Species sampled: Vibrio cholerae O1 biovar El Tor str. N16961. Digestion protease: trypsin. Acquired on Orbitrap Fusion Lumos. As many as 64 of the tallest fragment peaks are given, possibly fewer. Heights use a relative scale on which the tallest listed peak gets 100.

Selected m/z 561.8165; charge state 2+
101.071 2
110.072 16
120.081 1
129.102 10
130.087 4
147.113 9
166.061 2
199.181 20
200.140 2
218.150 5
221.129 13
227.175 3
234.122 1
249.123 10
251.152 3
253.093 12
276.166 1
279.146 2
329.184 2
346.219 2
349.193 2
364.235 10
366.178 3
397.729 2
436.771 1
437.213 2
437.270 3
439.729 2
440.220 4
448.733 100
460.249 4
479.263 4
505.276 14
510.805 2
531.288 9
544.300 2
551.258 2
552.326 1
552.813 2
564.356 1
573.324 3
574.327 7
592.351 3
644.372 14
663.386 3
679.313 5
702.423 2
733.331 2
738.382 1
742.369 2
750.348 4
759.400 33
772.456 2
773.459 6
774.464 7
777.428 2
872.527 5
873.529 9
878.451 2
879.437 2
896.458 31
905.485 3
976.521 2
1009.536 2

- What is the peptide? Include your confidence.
  IIHDLANQAK
How sure: secure

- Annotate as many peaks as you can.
  101.071: Q immonium | 110.072: H immonium | 129.102: y_1-H2O | 130.087: y_1-NH3 | 147.113: y_1 | 199.181: a_2 | 200.140: y_2-H2O | 218.150: y_2 | 227.175: b_2 | 251.152: internal IH | 253.093: internal HD | 329.184: y_3-NH3 | 364.235: b_3 | 366.178: internal IHD | 437.213: internal HDLA | 439.729: y_8-H2O 2+ | 440.220: y_8-NH3 2+ | 448.733: y_8 2+ | 460.249: y_4 | 479.263: b_4 | 505.276: y_9 2+ | 531.288: y_5 | 552.813: p-H2O 2+ | 592.351: b_5 | 644.372: y_6 | 663.386: b_6 | 742.369: y_7-NH3 | 759.400: y_7 | 777.428: b_7 | 878.451: y_8-H2O | 879.437: y_8-NH3 | 896.458: y_8 | 905.485: b_8 | 976.521: b_9 | 1009.536: y_9

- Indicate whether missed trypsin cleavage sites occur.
  There are none.